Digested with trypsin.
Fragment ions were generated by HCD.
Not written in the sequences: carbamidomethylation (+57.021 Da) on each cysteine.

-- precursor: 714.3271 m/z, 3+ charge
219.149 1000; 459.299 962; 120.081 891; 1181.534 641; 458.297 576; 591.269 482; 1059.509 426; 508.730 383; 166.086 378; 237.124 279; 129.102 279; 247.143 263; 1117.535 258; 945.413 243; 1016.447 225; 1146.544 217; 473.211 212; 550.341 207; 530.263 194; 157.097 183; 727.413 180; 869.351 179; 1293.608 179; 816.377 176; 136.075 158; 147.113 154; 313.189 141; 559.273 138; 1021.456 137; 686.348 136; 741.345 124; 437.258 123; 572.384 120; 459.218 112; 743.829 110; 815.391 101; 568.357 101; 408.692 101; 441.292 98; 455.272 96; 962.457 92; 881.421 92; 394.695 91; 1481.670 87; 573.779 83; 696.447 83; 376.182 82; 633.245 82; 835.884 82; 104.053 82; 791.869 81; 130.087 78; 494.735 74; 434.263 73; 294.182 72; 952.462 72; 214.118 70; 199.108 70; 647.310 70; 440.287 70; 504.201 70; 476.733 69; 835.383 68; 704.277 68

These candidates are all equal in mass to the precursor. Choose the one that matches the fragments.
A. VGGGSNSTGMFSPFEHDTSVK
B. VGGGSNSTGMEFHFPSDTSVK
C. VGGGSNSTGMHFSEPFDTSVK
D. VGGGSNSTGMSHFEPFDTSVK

Select A (VGGGSNSTGMFSPFEHDTSVK).

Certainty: high
Annotation: 120.081 F immonium; 1059.509 y9; 129.102 a2; 1146.544 y10; 530.263 y9^2; 157.097 b2; 1293.608 y11; 147.113 y1; 1021.456 y20^2; 686.348 y6; 741.345 y13^2; 815.391 y7; 962.457 y8; 1481.670 y13; 573.779 y10^2; 835.884 y15^2 M+1; 104.053 M immonium; 791.869 y14^2; 130.087 y1-NH3; 434.263 y4; 214.118 b3; 647.310 y11^2; 835.383 y15^2